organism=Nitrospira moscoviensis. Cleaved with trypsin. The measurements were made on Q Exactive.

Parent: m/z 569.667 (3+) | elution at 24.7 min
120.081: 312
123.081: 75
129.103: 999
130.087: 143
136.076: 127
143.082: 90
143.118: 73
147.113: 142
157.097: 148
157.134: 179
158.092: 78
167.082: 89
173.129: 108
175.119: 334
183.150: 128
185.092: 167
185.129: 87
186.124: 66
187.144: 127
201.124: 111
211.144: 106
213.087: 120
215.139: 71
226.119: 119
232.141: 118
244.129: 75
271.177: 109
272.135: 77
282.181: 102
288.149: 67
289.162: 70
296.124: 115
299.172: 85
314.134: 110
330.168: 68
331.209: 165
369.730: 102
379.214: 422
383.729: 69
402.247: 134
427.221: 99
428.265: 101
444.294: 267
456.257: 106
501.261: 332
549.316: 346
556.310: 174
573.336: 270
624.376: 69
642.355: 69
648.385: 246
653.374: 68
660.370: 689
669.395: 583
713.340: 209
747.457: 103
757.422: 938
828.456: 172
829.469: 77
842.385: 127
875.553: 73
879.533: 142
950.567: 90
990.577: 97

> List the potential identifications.
AAGVKEIPLAPSELVGR
Conf.: 0.99

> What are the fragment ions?
internal GV-CO 129.103, b2 143.082, internal GV 157.097, internal LA-CO 157.134, y1-NH3 158.092, internal PS-H2O 167.082, y1 175.119, internal IP-CO 183.150, internal PS 185.092, internal LA 185.129, internal IP 211.144, y2 232.141, a4 271.177, internal PLA 282.181, internal PSE-H2O 296.124, b4 299.172, internal PSE 314.134, internal SEL 330.168, y3 331.209, y7++ 379.214, b8++ 383.729, internal PSEL 427.221, y4 444.294, b6 556.310, y5 573.336, y6-H2O 642.355, y6 660.370, b7 669.395, y7 757.422, y8 828.456, b9 879.533, b10 950.567

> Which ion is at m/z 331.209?
The peak at m/z 331.209 is assigned to y3, which represents the last 3 residues (VGR), charge 1+.

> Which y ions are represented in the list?
y1, y2, y3, y4, y5, y6, y7 and y8.